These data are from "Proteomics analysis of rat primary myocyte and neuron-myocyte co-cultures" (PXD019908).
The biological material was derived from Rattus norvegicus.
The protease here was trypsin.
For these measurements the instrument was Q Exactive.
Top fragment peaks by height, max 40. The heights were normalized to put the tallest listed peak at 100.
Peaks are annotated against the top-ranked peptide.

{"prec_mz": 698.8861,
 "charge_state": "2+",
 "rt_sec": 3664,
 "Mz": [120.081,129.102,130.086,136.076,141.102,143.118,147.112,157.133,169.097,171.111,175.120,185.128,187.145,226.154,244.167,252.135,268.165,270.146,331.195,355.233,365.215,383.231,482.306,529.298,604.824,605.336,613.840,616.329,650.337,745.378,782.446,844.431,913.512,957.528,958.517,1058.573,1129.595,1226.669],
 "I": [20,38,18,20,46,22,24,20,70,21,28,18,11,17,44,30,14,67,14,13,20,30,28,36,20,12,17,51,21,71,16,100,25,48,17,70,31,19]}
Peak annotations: y1 +K = 147.112, y2 +P = 244.167, y3 +S = 331.195, y5 +PT = 529.298, y6 +S = 616.329, y7 +E = 745.378, y8 +V = 844.431, y9 +L = 957.528, y10 +T = 1058.573, y11 +A = 1129.595, y12 +P = 1226.669, y12++ = 613.840, b2 +VA = 171.111, b3 +P = 268.165, y1-H2O = 129.102, y1-NH3 = 130.086, y2-H2O = 226.154, y12-H2O++ = 604.824, a2 = 143.118, int(AP-CO) = 141.102, int(AP) = 169.097, int(PAT-H2O) = 252.135, int(PAT) = 270.146, int(PATL) = 383.231
Suggested sequence: VAPATLVESPTSPK (prob. 99%)
Monoisotopic mass: 1395.7609 Da
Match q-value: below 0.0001
Taxon: Rattus norvegicus
Measured neutral mass: 1395.758 Da